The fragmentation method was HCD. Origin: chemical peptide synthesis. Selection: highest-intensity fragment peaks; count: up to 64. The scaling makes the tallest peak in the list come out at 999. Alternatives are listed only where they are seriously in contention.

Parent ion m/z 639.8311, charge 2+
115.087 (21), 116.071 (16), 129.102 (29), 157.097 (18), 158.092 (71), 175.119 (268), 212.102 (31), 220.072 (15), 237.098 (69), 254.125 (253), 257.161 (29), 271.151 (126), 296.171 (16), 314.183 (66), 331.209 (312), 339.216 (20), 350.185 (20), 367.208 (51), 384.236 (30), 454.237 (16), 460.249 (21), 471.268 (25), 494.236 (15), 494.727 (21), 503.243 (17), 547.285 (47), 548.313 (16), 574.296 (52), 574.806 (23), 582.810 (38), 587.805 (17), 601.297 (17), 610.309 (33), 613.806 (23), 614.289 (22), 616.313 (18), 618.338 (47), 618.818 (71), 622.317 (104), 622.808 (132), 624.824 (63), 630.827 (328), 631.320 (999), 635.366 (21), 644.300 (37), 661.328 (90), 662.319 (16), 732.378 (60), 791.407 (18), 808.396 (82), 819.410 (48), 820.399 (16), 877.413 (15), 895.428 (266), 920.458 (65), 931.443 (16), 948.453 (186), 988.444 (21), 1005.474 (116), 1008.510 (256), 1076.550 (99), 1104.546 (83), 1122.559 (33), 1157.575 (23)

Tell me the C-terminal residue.
Arginine [R].

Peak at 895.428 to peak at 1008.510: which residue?
The two peaks differ by 113.082; this matches leucine or isoleucine (L/I), residue mass 113.084.

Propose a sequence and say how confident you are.
#1 NRLSFNSEGVR (0.99)

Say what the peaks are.
175.119 is y(1); 331.209 is y(3); 460.249 is y(4); 547.285 is y(5); 661.328 is y(6); 808.396 is y(7); 895.428 is y(8); 1008.510 is y(9); 582.810 is y(10)²⁺; 271.151 is b(2); 384.236 is b(3); 471.268 is b(4); 618.338 is b(5); 732.378 is b(6); 819.410 is b(7); 948.453 is b(8); 1005.474 is b(9); 503.243 is b(9)²⁺; 1104.546 is b(10); 158.092 is y(1)-NH3; 257.161 is y(2)-NH3; 314.183 is y(3)-NH3; 644.300 is y(6)-NH3; 877.413 is y(8)-H2O; 574.296 is y(10)-NH3²⁺; 254.125 is b(2)-NH3; 367.208 is b(3)-NH3; 454.237 is b(4)-NH3; 988.444 is b(9)-NH3; 494.236 is b(9)-H2O²⁺; 494.727 is b(9)-NH3²⁺; 920.458 is a(8); 1076.550 is a(10); 630.827 is parent-H2O²⁺; 631.320 is parent-NH3²⁺; 129.102 is internal-GV-CO; 157.097 is internal-GV

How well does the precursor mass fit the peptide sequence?
Using the theoretical m/z of 639.8311, one obtains an error of 0.0 ppm.

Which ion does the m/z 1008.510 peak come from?
The ion y(9) gives the peak at m/z 1008.510; it corresponds to the last 9 residues (LSFNSEGVR), charge 1+.